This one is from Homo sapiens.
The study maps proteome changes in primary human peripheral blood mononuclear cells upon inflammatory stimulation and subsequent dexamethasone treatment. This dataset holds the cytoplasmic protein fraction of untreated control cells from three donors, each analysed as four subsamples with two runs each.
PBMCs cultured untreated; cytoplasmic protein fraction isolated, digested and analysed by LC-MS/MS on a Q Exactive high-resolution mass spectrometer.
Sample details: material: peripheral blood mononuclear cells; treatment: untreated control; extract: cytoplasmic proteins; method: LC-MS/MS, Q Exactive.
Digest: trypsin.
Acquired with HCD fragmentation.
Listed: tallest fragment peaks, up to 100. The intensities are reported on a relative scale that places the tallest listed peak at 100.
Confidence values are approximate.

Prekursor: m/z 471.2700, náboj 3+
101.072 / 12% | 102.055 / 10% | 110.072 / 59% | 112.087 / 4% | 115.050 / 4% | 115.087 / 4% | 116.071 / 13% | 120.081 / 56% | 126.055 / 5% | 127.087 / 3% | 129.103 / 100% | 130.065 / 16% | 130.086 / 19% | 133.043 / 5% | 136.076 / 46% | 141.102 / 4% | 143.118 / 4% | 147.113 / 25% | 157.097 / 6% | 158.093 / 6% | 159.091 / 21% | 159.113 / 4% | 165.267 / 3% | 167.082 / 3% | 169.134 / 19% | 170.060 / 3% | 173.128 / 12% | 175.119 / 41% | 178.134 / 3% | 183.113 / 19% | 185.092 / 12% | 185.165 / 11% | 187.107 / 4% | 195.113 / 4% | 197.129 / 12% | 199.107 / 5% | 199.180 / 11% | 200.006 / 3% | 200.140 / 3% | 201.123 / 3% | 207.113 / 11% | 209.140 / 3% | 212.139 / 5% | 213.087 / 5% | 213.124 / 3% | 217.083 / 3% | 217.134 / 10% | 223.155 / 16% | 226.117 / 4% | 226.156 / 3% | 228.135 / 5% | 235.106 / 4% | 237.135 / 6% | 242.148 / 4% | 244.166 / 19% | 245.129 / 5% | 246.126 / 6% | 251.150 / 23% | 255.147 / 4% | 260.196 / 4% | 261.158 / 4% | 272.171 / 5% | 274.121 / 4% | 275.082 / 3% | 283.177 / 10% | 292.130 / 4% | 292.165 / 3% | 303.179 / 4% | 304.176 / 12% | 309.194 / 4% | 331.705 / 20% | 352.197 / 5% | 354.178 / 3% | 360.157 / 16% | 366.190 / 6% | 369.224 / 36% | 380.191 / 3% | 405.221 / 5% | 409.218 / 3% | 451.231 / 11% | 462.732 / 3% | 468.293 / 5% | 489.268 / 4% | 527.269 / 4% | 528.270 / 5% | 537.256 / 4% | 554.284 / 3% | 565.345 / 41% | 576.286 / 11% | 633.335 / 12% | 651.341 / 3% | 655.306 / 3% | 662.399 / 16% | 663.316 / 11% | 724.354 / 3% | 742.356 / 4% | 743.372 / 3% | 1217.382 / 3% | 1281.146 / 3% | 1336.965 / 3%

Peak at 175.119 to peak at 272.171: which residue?
The gap is 97.052, which matches proline (P), residue mass 97.053.

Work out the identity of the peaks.
175.119 y1, 272.171 y2, 369.224 y3, 468.293 y4, 565.345 y5, 283.177 y5^2+, 662.399 y6, 331.705 y6^2+, 251.150 b2, 451.231 b4, 226.117 b4^2+, 651.341 b6, 158.093 y1-NH3, 255.147 y2-NH3, 352.197 y3-NH3, 304.176 b3-H2O, 633.335 b6-H2O, 223.155 a2, 102.055 Imm-E, 110.072 Imm-H, 112.087 Imm-R-NH3

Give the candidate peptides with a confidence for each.
HLAELSVPPVPPR, 0.90